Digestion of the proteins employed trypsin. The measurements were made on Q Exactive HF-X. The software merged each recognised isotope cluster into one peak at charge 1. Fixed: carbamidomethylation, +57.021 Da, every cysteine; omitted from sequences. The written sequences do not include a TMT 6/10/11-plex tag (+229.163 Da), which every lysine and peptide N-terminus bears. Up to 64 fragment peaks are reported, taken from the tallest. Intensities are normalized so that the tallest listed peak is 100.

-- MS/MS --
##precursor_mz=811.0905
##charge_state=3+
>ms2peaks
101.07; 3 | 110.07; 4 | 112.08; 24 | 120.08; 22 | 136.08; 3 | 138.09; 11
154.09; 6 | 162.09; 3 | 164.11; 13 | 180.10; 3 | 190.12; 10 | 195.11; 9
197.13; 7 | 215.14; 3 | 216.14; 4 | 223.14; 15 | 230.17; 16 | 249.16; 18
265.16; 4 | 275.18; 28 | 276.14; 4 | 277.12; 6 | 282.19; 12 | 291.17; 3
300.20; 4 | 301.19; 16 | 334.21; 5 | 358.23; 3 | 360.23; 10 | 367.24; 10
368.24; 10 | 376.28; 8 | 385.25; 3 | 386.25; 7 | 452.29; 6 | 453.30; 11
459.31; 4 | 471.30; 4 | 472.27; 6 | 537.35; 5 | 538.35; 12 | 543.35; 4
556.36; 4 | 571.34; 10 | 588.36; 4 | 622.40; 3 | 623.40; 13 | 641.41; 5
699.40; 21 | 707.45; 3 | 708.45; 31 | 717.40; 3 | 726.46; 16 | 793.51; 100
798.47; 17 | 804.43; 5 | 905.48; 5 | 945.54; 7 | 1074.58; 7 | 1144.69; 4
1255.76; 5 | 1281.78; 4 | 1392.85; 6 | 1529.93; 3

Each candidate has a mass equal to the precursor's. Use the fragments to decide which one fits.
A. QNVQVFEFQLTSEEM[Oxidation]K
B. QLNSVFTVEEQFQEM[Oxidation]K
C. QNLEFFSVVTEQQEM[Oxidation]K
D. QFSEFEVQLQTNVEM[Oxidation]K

The answer is A. Ion matches (b and y): 8 for A, 3 for B, 3 for C and 2 for D.

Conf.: secure
Labelled peaks: imm F (120.08); b4 (699.40); b5 (798.47); tag ion (230.17); b3 (571.34); y1 (376.28); b7 (1074.58); b6 (945.54); b2 (472.27); y6-64 (905.48); y5-64 (804.43); a3 (543.35); y2-64 (459.31); y3-64 (588.36); imm Q (101.07); b1 (358.23); y4-64 (717.40)